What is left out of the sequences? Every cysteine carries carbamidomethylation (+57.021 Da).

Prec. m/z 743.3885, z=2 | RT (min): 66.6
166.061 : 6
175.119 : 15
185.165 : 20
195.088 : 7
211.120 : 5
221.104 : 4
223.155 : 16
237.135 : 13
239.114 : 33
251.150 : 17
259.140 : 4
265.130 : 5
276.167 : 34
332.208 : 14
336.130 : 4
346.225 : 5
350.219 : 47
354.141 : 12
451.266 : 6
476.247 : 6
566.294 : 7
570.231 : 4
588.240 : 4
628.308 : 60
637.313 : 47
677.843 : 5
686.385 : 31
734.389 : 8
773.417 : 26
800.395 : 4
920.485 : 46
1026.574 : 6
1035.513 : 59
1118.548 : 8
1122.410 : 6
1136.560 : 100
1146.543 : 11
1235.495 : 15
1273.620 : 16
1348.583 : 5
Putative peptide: LVHTDFSPIAETR
Est. probability: 0.99
Modified residues: none
Monoisotopic mass: 1484.7623 Da
Mass error: +0.1 ppm
Explained intensity: 86%
Species: Bombyx mori
Explained peaks:
* 175.119 = y1
* 276.167 = y2
* 476.247 = y4
* 686.385 = y6
* 773.417 = y7
* 920.485 = y8
* 1035.513 = y9
* 1136.560 = y10
* 1273.620 = y11
* 637.313 = y11++
* 350.219 = b3
* 451.266 = b4
* 566.294 = b5
* 800.395 = b7
* 259.140 = y2-NH3
* 1118.548 = y10-H2O
* 628.308 = y11-H2O++
* 677.843 = y12-H2O++
* 332.208 = b3-H2O
* 185.165 = a2
* 734.389 = prec-H2O++
* 211.120 = internal HT-CO
* 221.104 = internal HT-H2O
* 237.135 = internal VH
* 239.114 = internal HT
* 336.130 = internal HTD-H2O
* 354.141 = internal HTD

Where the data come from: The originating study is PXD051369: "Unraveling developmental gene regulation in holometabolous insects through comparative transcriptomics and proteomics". Sample species: Bombyx mori. The peptides result from digestion with trypsin. Tandem mass spectra were obtained on Orbitrap Exploris 480 by means of HCD fragmentation.